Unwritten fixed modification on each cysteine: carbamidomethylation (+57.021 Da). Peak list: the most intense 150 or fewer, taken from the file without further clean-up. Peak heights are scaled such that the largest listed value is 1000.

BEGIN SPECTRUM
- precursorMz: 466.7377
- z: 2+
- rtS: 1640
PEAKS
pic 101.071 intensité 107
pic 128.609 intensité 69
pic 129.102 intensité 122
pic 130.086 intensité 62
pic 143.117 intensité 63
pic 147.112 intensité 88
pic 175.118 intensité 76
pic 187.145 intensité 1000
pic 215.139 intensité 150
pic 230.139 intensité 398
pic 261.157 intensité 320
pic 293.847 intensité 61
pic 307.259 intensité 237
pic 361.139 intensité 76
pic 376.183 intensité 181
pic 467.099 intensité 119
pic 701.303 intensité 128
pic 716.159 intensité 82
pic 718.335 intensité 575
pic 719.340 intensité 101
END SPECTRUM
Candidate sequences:
1. TLNDLDGGK (confidence 98%)
Error: -0.2 ppm
Matched intensity: 68%
Bonds covered: 4 of 8
Explained peaks:
* 129.102 = y1-H2O
* 130.086 = y1-NH3
* 147.112 = y1
* 187.145 = a2
* 215.139 = b2
* 261.157 = y3
* 376.183 = y4
* 701.303 = y7-NH3
* 718.335 = y7
* 719.340 = y7 isotope

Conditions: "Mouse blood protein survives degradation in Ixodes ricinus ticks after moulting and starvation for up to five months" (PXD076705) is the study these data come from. Biological source: Ixodes ricinus. The study asks whether mouse blood proteins taken up by Ixodes ricinus larvae persist through moulting into nymphs and during later starvation, which is relevant to alpha-Gal sensitisation by ticks. Larvae were fed on mice and moulted into nymphs, and pooled nymphs were analysed at 0, 10 and 20 weeks of starvation. Unfed larvae served as the negative control. Recorded for this sample: material: whole tick protein extract (pooled ticks). The proteins were cleaved with trypsin. Spectra were acquired by HCD fragmentation; the instrument was Q Exactive HF.